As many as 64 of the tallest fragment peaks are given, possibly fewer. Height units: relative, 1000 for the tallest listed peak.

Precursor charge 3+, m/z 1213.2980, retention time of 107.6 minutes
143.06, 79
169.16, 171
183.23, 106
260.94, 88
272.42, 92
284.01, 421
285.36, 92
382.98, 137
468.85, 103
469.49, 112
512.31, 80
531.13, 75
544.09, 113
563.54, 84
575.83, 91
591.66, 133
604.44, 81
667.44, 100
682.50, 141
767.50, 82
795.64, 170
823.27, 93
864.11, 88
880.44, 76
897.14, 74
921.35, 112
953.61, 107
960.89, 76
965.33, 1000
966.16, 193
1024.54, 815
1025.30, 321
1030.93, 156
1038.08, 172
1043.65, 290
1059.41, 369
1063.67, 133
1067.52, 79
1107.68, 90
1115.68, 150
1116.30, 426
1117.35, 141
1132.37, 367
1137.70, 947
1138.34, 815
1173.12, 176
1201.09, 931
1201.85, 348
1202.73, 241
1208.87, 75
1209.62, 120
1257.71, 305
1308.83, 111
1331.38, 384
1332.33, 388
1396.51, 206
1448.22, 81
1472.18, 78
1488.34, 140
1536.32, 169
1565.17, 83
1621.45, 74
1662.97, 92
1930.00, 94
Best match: IDPADGPPSQFLGILGMPGMTAYTGLLEIGRPQPK, strong
Modifications: none
Elemental formula: C164H261N41O48S2
Theoretical neutral mass: 3636.8684 Da
Precursor error: +1.0 ppm
Bonds covered: 16 of 34
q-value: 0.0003
Measured neutral mass: 3636.872 Da
Order taken from the database: I1-D2, P3-A4, P7-F11, G13-I14, P18-Y23, L26-E28, G30-R31, P32-K35
Peak annotations: 285.36 -> b6(2+); 469.49 -> y4; 512.31 -> b5; 563.54 -> b11(2+); 575.83 -> y10(2+); 604.44 -> y11(2+); 682.50 -> y6; 795.64 -> y7; 965.33 -> y18(2+); 1030.93 -> y19(2+); 1059.41 -> y20(2+); 1115.68 -> y21(2+); 1137.70 -> y33(3+); 1201.09 -> y23(2+); 1308.83 -> y12; 1621.45 -> y31(2+)

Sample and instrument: Material from Methylorubrum extorquens PA1 was analysed. Conditions of this sample: strain: PA1; material: bacterial cells. Cleaved with trypsin. The measurements used Orbitrap Fusion as the mass spectrometer and HCD for fragmentation. MS2 resolution: low (0.5 m/z tolerance).